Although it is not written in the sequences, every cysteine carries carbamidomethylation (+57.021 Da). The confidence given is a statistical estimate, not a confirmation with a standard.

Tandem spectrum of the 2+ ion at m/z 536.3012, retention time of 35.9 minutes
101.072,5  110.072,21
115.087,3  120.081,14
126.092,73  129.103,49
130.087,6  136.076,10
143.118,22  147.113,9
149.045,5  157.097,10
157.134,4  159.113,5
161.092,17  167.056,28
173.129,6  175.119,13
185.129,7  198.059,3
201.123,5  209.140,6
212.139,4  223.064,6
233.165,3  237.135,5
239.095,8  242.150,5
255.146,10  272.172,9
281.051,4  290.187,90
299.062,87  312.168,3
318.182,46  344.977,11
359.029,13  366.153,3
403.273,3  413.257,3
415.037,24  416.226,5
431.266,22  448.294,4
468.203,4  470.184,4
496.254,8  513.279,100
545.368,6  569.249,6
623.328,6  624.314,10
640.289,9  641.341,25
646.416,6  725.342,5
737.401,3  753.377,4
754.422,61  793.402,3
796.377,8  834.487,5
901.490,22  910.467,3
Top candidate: (ac)-KFLQPGSPR
Conf.: 0.80
Lower-ranked matches: K(ac)FLQPGSPR 0.15
Positional isomers that this scan does not fully resolve.
Precursor neutral mass: 1070.588 Da
Peak identities for the leading candidate: 101.07 immonium Q; 120.08 immonium F; 143.12 a1; 175.12 y1; 242.15 int LQ; 255.15 y2-NH3; 272.17 y2; 290.19 a2; 312.17 y6-H2O++; 318.18 b2; 403.27 a3; 413.26 b3-H2O; 416.23 y4; 431.27 b3; 496.25 y5-NH3; 513.28 y5; 623.33 y6-H2O; 624.31 y6-NH3; 641.34 y6; 737.40 y7-NH3; 754.42 y7; 901.49 y8

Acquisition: The sample material stems from Homo sapiens. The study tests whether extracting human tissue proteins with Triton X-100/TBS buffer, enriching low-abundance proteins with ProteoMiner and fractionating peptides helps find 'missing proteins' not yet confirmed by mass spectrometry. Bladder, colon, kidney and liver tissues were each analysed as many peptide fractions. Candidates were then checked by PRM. Recorded for this sample: material: liver tissue; method: LC-MS/MS, Q Exactive HF. Peptides were generated by digestion with trypsin. Fragmentation was done with HCD.